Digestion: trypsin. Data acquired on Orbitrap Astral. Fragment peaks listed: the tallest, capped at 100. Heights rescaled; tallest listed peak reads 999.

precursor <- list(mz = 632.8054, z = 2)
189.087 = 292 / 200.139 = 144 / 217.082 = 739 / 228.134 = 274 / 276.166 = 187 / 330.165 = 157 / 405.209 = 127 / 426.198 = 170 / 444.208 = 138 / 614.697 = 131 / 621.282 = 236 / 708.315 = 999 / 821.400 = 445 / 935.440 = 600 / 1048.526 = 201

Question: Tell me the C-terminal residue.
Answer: R, arginine.

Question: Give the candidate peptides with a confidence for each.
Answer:
1. SELNLSTDETR | 0.95

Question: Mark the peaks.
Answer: 708.315 y6, 217.082 b2, 935.440 y8, 821.400 y7, 189.087 a2, 228.134 int. LN, 621.282 y5, 1048.526 y9, 276.166 y2, 426.198 b4-18, 330.165 b3, 200.139 int. LN-28, 444.208 b4, 405.209 y3

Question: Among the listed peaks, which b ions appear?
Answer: b2, b3 and b4.